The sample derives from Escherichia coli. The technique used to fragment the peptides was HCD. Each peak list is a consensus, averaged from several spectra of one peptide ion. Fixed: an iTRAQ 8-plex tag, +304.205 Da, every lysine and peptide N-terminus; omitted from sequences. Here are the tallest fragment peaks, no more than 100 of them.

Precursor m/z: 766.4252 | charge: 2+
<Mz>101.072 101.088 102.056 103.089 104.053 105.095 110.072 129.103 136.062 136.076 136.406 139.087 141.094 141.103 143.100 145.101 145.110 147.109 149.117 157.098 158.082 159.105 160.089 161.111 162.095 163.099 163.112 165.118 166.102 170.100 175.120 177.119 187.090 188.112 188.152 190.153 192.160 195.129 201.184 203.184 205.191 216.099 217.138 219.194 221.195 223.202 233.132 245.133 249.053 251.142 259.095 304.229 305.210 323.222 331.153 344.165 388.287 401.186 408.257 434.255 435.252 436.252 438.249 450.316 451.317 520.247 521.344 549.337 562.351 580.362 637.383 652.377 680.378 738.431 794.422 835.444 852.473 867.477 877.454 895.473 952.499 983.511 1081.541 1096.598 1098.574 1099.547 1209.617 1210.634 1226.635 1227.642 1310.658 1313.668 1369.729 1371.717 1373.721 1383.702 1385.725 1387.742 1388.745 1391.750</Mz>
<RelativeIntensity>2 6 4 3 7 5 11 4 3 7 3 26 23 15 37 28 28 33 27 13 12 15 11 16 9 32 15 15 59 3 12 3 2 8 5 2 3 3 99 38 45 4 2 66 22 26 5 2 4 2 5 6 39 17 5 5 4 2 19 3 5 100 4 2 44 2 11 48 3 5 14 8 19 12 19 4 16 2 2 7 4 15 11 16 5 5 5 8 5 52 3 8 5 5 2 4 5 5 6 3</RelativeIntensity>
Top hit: MLMNTGEK
Reliability: secure
Theoretical neutral mass: 1530.8359 Da | Share of listed intensity explained: 30% | Bond coverage: 7 of 7 | Source protein: Glycerol kinase (glpK, P0A6F3) | Residues: 272-279
Peaks accounted for:
| m/z | ion |
|---|---|
| 102.06 | immonium E |
| 104.05 | immonium M |
| 305.21 | whole tag |
| 408.26 | a1 |
| 436.25 | b1 |
| 451.32 | y1 |
| 521.34 | a2 |
| 549.34 | b2 |
| 562.35 | y2-H2O |
| 580.36 | y2 |
| 637.38 | y3 |
| 652.38 | a3 |
| 680.38 | b3 |
| 738.43 | y4 |
| 794.42 | b4 |
| 835.44 | y5-NH3 |
| 852.47 | y5 |
| 867.48 | a5 |
| 877.45 | b5-H2O |
| 895.47 | b5 |
| 952.50 | b6 |
| 983.51 | y6 |
| 1081.54 | b7 |
| 1096.60 | y7 |